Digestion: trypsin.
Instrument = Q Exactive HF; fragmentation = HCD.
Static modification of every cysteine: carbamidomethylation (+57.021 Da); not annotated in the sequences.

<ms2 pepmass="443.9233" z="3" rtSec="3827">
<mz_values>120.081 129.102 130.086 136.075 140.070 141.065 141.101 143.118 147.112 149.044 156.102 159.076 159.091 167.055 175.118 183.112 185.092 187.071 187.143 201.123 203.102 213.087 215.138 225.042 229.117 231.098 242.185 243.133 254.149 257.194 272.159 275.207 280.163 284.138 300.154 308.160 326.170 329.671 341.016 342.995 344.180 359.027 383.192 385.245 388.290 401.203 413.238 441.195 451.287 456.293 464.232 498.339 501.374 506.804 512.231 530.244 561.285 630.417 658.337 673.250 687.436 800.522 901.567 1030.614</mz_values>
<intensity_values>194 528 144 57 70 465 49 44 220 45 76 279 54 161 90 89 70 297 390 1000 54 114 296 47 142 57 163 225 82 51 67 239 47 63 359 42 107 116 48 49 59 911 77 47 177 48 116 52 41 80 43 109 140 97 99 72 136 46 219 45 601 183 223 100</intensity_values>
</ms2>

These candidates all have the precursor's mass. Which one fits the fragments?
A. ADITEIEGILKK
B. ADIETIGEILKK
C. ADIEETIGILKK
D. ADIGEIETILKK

B. Matched b and y ion counts: 11 for A, 13 for B, 9 for C and 7 for D.

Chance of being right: 0.99
Fragment annotation:
- y1-H2O, 129.102
- y1-NH3, 130.086
- y1, 147.112
- a2, 159.076
- b2, 187.071
- y2-H2O, 257.194
- a3, 272.159
- y2, 275.207
- b3, 300.154
- internal IET-H2O, 326.170
- internal IET, 344.180
- y3, 388.290
- internal ETIG, 401.203
- internal IGEI, 413.238
- y8++, 451.287
- y4, 501.374
- y9-H2O++, 506.804
- b5-H2O, 512.231
- b5, 530.244
- y5, 630.417
- y6, 687.436
- y7, 800.522
- y8, 901.567
- y9, 1030.614